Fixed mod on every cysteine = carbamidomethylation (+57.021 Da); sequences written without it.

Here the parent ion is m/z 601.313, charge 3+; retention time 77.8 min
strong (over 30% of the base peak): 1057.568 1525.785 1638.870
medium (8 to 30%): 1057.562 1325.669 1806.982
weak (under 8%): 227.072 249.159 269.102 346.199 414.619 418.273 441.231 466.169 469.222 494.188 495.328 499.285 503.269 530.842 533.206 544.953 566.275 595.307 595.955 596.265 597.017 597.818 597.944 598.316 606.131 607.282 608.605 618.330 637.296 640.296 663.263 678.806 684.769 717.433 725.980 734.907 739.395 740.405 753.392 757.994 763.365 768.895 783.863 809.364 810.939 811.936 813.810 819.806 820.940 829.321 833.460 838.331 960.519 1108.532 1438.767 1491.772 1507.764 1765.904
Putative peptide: YLSIMHPQDWLLGTK, very high
Elemental formula: C84H128N20O22S; Calculated mass: 1800.9233 Da; Measured neutral mass: 1800.917 Da
Ion assignments: 1525.785 -> y13, 1057.568 -> y9, 1638.870 -> y14, 1325.669 -> y11, 469.222 -> int(SIMH), 598.316 -> y10++ isotope, 1438.767 -> y12, 595.307 -> prec-H2O+++, 717.433 -> y6, 597.818 -> y10++, 249.159 -> a2, 1507.764 -> y13-H2O, 960.519 -> y8, 753.392 -> int(PQDWLL), 810.939 -> y14-H2O++, 768.895 -> b13-H2O++

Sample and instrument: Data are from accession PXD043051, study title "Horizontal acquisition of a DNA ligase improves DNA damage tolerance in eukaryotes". This sample is of Adineta vaga origin. Recorded for this sample: material: whole animal soluble protein extract. Protein cleavage by trypsin. Analysis was carried out on timsTOF Pro.